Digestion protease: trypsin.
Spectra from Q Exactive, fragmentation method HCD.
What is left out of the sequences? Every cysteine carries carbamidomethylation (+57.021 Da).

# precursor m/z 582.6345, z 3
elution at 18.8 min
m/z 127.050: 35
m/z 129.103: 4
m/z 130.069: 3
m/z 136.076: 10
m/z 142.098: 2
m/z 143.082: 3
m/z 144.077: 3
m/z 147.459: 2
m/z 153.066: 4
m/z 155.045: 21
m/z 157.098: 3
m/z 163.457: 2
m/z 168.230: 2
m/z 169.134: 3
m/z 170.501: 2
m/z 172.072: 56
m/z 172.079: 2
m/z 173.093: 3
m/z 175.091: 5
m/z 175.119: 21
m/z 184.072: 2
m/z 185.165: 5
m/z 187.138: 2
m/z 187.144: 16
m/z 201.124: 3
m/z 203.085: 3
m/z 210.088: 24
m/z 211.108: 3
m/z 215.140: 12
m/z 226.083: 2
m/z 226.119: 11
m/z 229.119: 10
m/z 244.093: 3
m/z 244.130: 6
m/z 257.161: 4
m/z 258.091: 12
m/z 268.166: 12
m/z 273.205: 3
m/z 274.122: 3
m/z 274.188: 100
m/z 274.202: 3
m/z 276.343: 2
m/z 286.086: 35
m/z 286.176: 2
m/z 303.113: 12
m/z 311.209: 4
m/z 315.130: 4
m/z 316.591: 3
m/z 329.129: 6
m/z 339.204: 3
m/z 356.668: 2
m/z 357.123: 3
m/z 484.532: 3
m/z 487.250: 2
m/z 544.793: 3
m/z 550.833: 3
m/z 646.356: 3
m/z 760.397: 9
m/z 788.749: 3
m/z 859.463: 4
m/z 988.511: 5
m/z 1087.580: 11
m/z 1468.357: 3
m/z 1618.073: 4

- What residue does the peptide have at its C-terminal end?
  Arginine (R).

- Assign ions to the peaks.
  274.188,y2
172.072,b2
286.086,b3-NH3
175.119,y1
155.045,b2-NH3
187.144,TI-CO internal
303.113,b3
268.166,ATI-H2O internal
215.140,TI internal
226.119,AAT-H2O internal
1087.580,y9
229.119,VE internal
760.397,y6
244.130,AAT internal
175.091,MA-CO internal
988.511,y8
859.463,y7
257.161,y2-NH3
173.093,AT internal
646.356,y5
211.108,VE-H2O internal
203.085,MA internal
357.123,b4-NH3
143.082,AA internal
144.077,a2
201.124,VE-CO internal
274.122,MAA internal
286.176,ATI internal

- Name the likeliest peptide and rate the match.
  GNMAATIVEVNKEDVR (prob. 0.99)

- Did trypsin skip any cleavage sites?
  Yes; the enzyme missed 1, after K12.

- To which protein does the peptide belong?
  RNA chaperone ProQ (proQ, A0AAW4AGL3), residues 176 to 191.

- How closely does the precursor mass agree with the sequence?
  Error in ppm: +2.2 (calculated m/z 582.6332).